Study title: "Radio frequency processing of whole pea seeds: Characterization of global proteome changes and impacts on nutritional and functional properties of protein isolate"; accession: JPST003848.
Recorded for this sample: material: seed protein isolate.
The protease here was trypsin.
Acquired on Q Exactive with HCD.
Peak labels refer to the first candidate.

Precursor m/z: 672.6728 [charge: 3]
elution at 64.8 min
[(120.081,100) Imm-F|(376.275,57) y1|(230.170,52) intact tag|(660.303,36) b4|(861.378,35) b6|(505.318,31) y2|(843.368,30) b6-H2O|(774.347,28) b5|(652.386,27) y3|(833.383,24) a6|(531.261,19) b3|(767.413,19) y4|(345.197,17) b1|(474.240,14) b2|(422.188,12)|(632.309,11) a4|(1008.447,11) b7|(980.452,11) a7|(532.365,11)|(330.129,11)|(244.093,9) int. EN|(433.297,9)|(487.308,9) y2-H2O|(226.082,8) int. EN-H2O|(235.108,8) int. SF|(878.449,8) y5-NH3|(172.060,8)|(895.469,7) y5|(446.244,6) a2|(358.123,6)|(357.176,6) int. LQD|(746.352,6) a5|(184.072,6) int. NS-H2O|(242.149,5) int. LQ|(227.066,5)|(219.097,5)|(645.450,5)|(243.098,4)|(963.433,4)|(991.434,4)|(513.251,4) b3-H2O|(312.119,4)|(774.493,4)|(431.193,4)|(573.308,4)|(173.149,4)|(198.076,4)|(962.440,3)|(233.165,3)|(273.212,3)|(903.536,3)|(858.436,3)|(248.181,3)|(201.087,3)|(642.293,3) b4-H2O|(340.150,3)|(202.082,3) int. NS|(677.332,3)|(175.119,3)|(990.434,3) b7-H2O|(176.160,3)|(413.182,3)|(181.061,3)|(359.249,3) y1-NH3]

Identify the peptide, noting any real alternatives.
(tmt)-DEGENSFLQDFEK(tmt)
How sure: 99%
Competing matches: nothing close

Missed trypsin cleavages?
None were missed.

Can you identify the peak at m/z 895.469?
Ion: y5. m/z: 895.469. Corresponds to the last 5 residues (QDFEK), charge 1+.